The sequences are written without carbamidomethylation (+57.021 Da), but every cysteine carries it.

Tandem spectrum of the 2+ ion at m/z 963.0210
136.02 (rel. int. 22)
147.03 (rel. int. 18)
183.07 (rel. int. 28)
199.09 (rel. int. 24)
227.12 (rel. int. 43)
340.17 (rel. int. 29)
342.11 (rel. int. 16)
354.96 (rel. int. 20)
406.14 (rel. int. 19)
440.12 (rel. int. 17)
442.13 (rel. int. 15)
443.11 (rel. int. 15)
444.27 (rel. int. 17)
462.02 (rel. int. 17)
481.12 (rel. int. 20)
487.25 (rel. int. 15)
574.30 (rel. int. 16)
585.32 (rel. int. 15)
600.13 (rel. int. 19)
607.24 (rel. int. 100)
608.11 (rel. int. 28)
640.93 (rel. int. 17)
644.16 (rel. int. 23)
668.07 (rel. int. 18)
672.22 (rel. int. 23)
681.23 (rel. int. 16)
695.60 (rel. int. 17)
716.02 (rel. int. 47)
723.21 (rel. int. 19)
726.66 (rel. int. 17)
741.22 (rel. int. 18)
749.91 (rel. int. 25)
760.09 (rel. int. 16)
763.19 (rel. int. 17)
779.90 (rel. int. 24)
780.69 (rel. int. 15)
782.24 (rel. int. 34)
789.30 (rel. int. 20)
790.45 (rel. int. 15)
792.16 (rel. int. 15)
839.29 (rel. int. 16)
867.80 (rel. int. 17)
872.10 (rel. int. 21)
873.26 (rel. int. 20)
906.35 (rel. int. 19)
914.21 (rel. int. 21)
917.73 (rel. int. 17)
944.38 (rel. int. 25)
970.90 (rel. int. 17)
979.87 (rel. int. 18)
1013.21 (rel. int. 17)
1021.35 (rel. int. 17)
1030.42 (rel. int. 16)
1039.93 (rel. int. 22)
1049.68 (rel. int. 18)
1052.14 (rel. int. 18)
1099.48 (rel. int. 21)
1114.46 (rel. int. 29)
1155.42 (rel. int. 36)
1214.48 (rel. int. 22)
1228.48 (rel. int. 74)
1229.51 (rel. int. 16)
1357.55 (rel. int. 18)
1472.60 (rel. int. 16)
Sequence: ILLLDEPTSALDLGNANR
Reliability: 0.99
Calculated monoisotopic mass: 1924.0266 Da | Cleavages seen: 9 of 17 | Protein match: ABC transporter related (Tery_0674, Q118G3) | Residues: 162-179 | Organism: Trichodesmium erythraeum | Residues the ladder does not order: P7-T8, S9-A10, L11-D12, L13-R18
Annotated peaks:
- 644.16: y(6)+
- 872.10: y(8)+
- 1030.42: y(10)+
- 1228.48: y(12)+
- 1357.55: y(13)+
- 1472.60: y(14)+
- 906.35: y(17)++
- 227.12: b(2)+
- 340.17: b(3)+
- 342.11: y(3)-H2O+
- 741.22: y(7)-H2O+
- 1114.46: y(11)-NH3+
- 199.09: a(2)+
- 1229.51: y(12)+ M+1

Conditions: Taxon: Trichodesmium erythraeum IMS101. Recorded for this sample: strain: IMS101. Protein digestion was performed with trypsin. Data were collected on Orbitrap Fusion. The fragment scans are low resolution (about ±0.5 m/z).